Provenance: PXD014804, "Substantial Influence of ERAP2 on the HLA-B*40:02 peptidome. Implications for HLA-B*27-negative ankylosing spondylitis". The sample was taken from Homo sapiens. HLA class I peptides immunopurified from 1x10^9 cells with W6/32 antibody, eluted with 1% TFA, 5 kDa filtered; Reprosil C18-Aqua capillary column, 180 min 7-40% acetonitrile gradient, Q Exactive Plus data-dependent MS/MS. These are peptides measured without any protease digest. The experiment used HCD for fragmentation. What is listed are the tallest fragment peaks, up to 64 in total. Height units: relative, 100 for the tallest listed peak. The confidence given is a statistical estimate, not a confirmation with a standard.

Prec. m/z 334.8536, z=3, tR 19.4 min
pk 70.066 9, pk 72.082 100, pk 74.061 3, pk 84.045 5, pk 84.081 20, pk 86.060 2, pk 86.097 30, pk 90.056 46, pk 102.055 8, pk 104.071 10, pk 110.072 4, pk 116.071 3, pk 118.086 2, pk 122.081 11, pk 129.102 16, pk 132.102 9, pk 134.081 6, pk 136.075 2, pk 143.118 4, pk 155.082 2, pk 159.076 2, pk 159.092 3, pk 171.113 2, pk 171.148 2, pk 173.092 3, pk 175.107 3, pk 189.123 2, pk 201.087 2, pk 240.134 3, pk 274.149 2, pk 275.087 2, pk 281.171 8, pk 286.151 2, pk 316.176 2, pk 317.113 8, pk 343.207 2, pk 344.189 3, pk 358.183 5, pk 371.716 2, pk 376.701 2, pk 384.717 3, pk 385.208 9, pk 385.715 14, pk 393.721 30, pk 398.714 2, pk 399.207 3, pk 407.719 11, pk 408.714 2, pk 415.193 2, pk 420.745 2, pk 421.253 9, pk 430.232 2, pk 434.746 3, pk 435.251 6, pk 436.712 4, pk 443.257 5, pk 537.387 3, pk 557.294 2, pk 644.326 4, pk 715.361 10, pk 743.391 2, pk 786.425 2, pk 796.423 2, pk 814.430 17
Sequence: KEKEEAVVA (confidence 99%)
Monoisotopic mass: 1001.5393 Da | Intensity explained: 49% | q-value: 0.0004 | From protein: RNA-binding protein 42 (RBM42, Q9BTD8) | Protein positions: 246-254 | Order taken from the database: K1-E5
Marked peaks: 90.056 (y1) | 189.123 (y2) | 644.326 (b5) | 715.361 (b6) | 358.183 (b6++) | 814.430 (b7) | 407.719 (b7++) | 171.113 (y2-H2O) | 240.134 (b2-H2O) | 796.423 (b7-H2O) | 398.714 (b7-H2O++) | 399.207 (b7-NH3++) | 173.092 (int(EA-CO)) | 201.087 (int(EA)) | 72.082 (immonium V) | 84.045 (immonium E-H2O) | 84.081 (immonium K-NH3) | 102.055 (immonium E)